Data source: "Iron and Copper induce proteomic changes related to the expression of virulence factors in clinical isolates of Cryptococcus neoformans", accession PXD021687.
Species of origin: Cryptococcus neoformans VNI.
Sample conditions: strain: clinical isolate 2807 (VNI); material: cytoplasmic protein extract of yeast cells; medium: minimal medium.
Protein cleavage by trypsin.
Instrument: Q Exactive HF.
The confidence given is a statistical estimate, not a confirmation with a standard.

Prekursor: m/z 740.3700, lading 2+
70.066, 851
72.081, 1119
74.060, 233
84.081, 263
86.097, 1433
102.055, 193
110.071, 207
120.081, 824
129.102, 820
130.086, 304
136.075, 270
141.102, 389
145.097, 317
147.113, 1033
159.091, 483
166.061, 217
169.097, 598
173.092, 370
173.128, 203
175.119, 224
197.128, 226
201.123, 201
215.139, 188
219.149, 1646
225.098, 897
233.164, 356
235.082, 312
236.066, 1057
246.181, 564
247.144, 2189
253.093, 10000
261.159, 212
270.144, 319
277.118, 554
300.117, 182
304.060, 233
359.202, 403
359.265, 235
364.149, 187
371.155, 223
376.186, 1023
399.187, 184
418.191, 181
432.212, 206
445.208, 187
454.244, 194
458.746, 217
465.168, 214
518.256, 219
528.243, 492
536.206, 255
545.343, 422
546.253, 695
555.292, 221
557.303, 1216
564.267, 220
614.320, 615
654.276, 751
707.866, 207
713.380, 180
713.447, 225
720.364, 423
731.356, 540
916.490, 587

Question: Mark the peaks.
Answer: 147.113 y1, 246.181 y2, 359.265 y3, 545.343 y4, 614.320 y11^2, 253.093 b2, 465.168 b4, 536.206 b5, 129.102 y1-H2O, 130.086 y1-NH3, 235.082 b2-H2O, 225.098 a2, 731.356 prec-H2O^2, 70.066 imm(P), 72.081 imm(V), 84.081 imm(K-NH3), 86.097 imm(L/I), 102.055 imm(E), 110.071 imm(H), 159.091 imm(W)

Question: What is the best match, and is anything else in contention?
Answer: DHPDAAQAEWLVK (90%)

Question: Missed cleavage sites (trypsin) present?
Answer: None.

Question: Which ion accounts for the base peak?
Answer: At m/z 253.093: b2, corresponding to the first 2 residues (DH), charge 1+.

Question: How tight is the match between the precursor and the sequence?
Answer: Calculated m/z 740.3650 implies an error of +6.8 ppm.